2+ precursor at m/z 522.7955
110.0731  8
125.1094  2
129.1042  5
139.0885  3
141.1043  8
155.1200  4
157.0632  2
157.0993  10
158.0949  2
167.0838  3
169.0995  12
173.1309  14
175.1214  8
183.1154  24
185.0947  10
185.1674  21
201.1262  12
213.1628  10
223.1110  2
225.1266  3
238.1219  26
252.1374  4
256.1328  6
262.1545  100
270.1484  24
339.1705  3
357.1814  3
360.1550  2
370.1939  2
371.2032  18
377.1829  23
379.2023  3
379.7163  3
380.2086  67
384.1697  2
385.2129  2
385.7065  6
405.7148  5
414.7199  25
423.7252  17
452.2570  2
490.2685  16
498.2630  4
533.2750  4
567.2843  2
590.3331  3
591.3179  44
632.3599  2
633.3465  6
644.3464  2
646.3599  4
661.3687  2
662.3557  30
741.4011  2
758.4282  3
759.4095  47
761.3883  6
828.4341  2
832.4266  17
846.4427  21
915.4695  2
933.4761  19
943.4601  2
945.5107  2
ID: VLADLSNQGK
Confidence in the match: very likely
Could also be: -
Chemical formula: C44H77N13O16 | Theoretical neutral mass: 1043.5611 Da | Backbone bonds with an ion: 5 of 9 | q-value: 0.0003 | Protein match: Glutamate 5-kinase (proB, A0A1D2KX62) | Taxon: Brochothrix thermosphacta | Residues the ladder does not order: S6-K10
Fragment ions:
533.2750,y5
646.3599,y6
761.3883,y7
832.4266,y8
945.5107,y9
213.1628,b2
129.1042,y1-H2O
185.1674,a2
Further peaks fit a co-eluting peptide: LSSPATLNSR [z=2] - y1 175.1214, b2 201.1262, y2 262.1545, b4 385.2129, y5 590.3331, y6 661.3687, y7 758.4282

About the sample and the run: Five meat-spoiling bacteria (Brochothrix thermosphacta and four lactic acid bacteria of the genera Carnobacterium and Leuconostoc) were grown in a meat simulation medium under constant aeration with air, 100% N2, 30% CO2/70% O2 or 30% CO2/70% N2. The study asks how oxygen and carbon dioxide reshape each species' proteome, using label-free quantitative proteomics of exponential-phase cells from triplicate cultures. Conditions of this sample: material: bacterial cells; medium: meat simulation medium; time: exponential growth phase. Protease: trypsin. Instrument and fragmentation method: Q Exactive HF-X, HCD.